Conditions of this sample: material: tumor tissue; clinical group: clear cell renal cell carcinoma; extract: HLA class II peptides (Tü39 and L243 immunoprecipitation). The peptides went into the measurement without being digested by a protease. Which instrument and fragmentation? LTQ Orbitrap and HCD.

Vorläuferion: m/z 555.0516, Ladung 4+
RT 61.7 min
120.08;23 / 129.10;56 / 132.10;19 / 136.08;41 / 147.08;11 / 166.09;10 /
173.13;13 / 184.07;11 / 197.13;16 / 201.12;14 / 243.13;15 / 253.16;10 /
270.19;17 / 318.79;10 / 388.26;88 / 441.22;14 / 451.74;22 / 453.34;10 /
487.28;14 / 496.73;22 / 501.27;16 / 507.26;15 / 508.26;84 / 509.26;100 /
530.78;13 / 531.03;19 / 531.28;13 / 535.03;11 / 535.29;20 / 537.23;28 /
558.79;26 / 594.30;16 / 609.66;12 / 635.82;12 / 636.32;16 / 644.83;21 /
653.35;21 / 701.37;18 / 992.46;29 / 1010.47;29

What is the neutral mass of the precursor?
2216.177 Da, from (m/z − 1.00728) × 4.

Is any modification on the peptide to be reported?
No.

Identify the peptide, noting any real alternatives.
LRPKDYEVDATLKSLNNQI
Confidence in the match: 99%

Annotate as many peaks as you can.
mz,ion
132.10,y1
270.19,b2
451.74,b7++
501.27,b8++
558.79,b9++
594.30,b10++
644.83,b11++
701.37,b12++
653.35,b17+++
243.13,y2-NH3
253.16,b2-NH3
635.82,b11-H2O++
136.08,imm(Y)
636.32,b11-H2O++ iso1

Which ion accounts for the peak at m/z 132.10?
The ion at m/z 132.10 is y1, corresponding to the last residue (I), charge 1+.

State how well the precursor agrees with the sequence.
m/z (calc) = 555.0523; error = -1.3 ppm.

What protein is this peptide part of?
Collagen alpha-2(I) chain (COL1A2, P08123), residues 1128 to 1146.

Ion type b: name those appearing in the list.
b2, b7, b8, b9, b10, b11, b12 and b17.